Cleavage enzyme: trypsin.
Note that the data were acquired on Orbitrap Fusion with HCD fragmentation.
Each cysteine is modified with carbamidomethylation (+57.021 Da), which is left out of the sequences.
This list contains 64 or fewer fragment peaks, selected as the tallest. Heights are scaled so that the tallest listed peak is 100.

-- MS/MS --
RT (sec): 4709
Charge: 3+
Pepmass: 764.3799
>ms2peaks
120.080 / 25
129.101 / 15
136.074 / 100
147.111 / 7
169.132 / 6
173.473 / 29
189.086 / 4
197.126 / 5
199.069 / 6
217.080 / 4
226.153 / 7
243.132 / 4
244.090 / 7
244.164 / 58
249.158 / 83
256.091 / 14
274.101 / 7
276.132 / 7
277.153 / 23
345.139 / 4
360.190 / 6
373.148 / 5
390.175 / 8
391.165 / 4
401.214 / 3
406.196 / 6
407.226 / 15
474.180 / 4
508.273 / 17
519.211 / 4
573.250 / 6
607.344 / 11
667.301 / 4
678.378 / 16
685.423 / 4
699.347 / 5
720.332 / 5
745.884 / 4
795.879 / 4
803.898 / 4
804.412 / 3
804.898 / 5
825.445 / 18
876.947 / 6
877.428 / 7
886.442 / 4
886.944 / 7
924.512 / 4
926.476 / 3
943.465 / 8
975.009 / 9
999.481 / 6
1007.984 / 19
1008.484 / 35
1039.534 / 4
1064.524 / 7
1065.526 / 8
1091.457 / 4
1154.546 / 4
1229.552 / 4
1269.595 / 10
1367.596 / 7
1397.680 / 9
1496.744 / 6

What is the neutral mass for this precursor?
With 1.00728 as the proton mass, (m/z − 1.00728) × 3 = 2290.118 Da.

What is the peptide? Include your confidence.
YLENFQVKDDDVFAVTYPK
Assignment confidence: very high, 99%

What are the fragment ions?
imm. F 120.080
y1-H2O 129.101
imm. Y 136.074
y1 147.111
y2-H2O 226.153
internal-LE 243.132
internal-EN 244.090
y2 244.164
a2 249.158
internal-FQ 276.132
b2 277.153
internal-NFQ 390.175
b3 406.196
y3 407.226
internal-KDDD 474.180
y4 508.273
y5 607.344
b5 667.301
y6 678.378
y12++ 699.347
y14-H2O++ 803.898
y7 825.445
y15-H2O++ 877.428
y15++ 886.442
y15++ M+1 886.944
y8 924.512
y16++ 943.465
y17-NH3++ 999.481
y17++ 1007.984
y17++ M+1 1008.484
y9 1039.534
y18++ 1064.524
y11 1269.595
b11 1367.596
y12 1397.680
y13 1496.744

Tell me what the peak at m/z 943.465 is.
m/z 943.465 is assigned as y16++, that is, the last 16 residues (NFQVKDDDVFAVTYPK), charge 2+.

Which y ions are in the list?
y1, y2, y3, y4, y5, y6, y7, y8, y9, y11, y12, y13, y15, y16, y17 and y18.